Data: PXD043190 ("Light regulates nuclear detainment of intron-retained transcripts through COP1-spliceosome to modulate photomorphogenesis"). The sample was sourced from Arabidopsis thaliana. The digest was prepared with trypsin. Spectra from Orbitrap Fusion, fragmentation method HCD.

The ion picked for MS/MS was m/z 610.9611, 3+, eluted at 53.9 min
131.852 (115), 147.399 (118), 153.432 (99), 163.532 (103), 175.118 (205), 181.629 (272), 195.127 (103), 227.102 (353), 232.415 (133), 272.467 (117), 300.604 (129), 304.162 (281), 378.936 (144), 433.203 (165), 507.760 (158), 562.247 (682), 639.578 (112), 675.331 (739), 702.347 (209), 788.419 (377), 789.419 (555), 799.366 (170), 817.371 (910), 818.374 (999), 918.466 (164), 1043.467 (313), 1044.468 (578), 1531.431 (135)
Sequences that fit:
1. ERLSSEDPELLEEER 0.99
Calculated monoisotopic mass: 1829.8643 Da
Precursor error: -1.5 ppm
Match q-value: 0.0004
Order taken from the database: E1-E6, P8-E9
Fragment assignments:
y1	175.118
internal PE	227.102
y2	304.162
y3	433.203
y8++	507.760
y4	562.247
y5	675.331
b6	702.347
y6	788.419
b7-H2O	799.366
b7	817.371
b9	1043.467